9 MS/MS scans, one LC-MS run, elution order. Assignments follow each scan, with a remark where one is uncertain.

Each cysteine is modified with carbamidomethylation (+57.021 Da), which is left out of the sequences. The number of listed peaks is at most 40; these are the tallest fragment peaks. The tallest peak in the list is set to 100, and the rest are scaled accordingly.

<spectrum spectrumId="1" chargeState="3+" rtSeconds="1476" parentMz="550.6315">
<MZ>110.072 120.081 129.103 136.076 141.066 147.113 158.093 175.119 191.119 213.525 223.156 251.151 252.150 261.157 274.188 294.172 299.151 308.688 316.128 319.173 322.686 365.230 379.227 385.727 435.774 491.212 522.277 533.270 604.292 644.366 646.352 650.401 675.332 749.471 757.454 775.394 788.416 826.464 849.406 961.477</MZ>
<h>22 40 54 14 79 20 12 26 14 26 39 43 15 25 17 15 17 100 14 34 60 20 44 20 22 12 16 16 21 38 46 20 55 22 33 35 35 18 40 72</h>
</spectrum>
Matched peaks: no assignments
Leading candidate: no peptide assigned

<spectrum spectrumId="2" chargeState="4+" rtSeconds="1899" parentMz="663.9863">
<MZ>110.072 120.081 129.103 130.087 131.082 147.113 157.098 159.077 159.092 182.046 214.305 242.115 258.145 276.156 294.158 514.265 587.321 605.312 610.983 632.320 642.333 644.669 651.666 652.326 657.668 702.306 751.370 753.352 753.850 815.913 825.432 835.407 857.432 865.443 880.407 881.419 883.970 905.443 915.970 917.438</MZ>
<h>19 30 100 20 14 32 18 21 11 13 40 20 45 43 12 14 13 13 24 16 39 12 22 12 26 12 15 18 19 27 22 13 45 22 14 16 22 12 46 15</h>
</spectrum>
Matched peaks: no assignments
Leading candidate: unassigned

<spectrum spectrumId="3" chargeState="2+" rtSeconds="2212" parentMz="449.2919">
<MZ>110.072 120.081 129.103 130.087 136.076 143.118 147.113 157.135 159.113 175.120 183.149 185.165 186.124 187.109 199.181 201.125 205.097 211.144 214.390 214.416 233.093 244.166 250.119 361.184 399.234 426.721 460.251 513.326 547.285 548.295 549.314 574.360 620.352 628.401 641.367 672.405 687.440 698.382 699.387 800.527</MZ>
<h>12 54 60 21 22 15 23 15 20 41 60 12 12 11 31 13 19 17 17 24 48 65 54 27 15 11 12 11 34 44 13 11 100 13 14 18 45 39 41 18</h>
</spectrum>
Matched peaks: no assignments
Leading candidate: unknown

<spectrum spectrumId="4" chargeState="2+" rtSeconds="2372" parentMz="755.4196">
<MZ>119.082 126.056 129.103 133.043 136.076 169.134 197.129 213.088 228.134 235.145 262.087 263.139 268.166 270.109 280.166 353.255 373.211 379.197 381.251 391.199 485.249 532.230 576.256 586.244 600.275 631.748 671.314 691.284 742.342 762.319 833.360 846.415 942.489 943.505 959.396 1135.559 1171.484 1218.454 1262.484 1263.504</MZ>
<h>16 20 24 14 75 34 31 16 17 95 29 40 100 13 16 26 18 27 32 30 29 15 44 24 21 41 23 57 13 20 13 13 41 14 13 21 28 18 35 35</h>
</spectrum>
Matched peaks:
m/z 942.489: y8
m/z 129.103: y1-18
Leading candidate: IVQNIPNNDLIEK
Confidence: tentative, 60%
Other contenders: none

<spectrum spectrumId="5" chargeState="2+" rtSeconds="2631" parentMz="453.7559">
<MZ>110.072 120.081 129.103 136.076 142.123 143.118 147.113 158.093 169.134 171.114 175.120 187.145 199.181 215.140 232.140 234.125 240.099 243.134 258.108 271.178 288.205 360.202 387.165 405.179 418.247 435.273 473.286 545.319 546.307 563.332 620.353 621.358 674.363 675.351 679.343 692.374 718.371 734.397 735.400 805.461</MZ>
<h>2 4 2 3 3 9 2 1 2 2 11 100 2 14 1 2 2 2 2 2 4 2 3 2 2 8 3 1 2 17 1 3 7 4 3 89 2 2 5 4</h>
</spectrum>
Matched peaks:
m/z 175.120: y1
m/z 288.205: y2
m/z 435.273: y3
m/z 563.332: y4
m/z 692.374: y5
m/z 805.461: y6
m/z 215.140: b2
m/z 158.093: y1-17
m/z 271.178: y2-17
m/z 418.247: y3-17
m/z 545.319: y4-18
m/z 546.307: y4-17
m/z 674.363: y5-18
m/z 675.351: y5-17
m/z 187.145: a2
m/z 240.099: internal EQ-18
m/z 243.134: internal IE
m/z 258.108: internal EQ
m/z 387.165: internal EQF-18
m/z 405.179: internal EQF
m/z 120.081: immonium F
Leading candidate: TIEQFLR
Confidence: fairly confident, 95%
Other contenders: none

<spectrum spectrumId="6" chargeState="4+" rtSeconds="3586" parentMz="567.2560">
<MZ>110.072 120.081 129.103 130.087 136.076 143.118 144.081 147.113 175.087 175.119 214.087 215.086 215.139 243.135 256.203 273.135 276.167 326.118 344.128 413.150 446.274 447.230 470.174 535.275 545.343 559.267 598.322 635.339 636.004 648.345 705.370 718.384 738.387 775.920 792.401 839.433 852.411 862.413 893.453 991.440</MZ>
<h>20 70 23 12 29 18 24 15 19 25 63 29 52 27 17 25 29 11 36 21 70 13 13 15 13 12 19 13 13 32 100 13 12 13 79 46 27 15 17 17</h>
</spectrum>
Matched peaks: no assignments
Leading candidate: unassigned

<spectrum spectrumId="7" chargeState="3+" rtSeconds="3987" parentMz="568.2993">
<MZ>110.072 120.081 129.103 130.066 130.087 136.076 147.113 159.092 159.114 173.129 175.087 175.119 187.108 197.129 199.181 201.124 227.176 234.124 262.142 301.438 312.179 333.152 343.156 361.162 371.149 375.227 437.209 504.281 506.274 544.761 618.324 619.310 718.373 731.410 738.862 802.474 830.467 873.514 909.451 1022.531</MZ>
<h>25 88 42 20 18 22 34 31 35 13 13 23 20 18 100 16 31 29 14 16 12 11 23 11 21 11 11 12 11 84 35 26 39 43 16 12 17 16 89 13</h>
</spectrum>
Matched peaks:
m/z 147.113: y1
m/z 262.142: y2
m/z 375.227: y3
m/z 618.324: y5
m/z 731.410: y6
m/z 830.467: y7
m/z 738.862: y12^2
m/z 227.176: b2
m/z 437.209: b7^2
m/z 129.103: y1-18
m/z 130.087: y1-17
m/z 199.181: a2
m/z 159.092: immonium W
Leading candidate: ILDKCNEVIGWLDK
Confidence: confident, 99%
Other contenders: none

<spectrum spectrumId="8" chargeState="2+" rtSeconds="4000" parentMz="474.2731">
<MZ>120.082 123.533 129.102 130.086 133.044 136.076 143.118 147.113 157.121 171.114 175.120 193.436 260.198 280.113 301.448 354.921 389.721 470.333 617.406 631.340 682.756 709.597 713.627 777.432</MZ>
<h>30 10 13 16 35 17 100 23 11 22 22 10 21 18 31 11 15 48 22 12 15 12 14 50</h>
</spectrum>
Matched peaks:
m/z 147.113: y1
m/z 260.198: y2
m/z 470.333: y4
m/z 617.406: y5
m/z 777.432: y6
m/z 171.114: b2
m/z 129.102: y1-18
m/z 130.086: y1-17
m/z 143.118: a2
m/z 120.082: immonium F
m/z 133.044: immonium C(cam)
Leading candidate: GLCFPLIK
Confidence: fairly confident, 90%
Other contenders: none

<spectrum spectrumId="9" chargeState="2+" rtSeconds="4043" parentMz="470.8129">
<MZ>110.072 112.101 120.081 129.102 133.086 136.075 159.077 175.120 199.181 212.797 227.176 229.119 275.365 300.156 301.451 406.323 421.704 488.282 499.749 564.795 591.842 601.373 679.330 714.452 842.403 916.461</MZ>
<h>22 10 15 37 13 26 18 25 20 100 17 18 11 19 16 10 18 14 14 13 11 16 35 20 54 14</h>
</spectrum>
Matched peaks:
m/z 175.120: y1
m/z 488.282: y4
m/z 601.373: y5
m/z 714.452: y6
m/z 227.176: b2
m/z 199.181: a2
Leading candidate: LLILALER
Confidence: fairly confident, 85%
Other contenders: none

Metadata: The sample originates from Danio rerio. The protein sample was treated with trypsin for digestion. Run on Q Exactive HF, fragmented with HCD.